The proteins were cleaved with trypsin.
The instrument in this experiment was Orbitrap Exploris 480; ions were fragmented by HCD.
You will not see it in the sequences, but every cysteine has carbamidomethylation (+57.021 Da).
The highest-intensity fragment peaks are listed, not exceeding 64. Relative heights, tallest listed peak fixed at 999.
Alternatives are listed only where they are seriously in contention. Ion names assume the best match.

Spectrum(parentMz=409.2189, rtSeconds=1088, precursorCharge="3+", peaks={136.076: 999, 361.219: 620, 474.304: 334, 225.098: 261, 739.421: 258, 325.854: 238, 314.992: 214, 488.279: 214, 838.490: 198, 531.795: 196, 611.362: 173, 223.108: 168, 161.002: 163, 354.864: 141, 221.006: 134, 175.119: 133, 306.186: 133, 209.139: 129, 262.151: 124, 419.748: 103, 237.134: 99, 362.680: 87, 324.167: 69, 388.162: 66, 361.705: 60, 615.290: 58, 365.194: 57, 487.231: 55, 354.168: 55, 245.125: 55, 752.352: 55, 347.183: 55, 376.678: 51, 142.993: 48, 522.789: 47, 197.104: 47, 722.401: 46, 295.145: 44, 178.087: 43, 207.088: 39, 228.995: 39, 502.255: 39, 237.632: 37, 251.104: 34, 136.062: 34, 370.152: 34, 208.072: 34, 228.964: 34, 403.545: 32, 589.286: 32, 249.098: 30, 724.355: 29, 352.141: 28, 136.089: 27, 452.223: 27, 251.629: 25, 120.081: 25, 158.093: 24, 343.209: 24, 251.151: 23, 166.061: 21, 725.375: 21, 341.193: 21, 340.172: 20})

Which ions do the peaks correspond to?
175.119 → y1+
262.151 → y2+
361.219 → y3+
474.304 → y4+
611.362 → y5+
306.186 → y5++
739.421 → y6+
838.490 → y7+
419.748 → y7++
488.279 → y8++
325.854 → y8+++
531.795 → y9++
354.864 → y9+++
251.104 → b2+
388.162 → b3+
487.231 → b4+
615.290 → b5+
752.352 → b6+
376.678 → b6++
158.093 → y1-NH3+
245.125 → y2-NH3+
343.209 → y3-H2O+
722.401 → y6-NH3+
361.705 → y6-NH3++
522.789 → y9-H2O++
370.152 → b3-H2O+
223.108 → a2+
724.355 → a6+
403.545 → parent-NH3+++
197.104 → SH-CO internal
207.088 → SH-H2O internal
209.139 → HV-CO internal
225.098 → SH internal
237.134 → HV internal
251.151 → HI internal
324.167 → SHV internal
365.194 → HVQ internal
452.223 → SHVQ internal
502.255 → HVQH internal
136.076 → imm(Y)

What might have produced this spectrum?
YSHVQHIVSR
Estimated confidence: near certain, 99%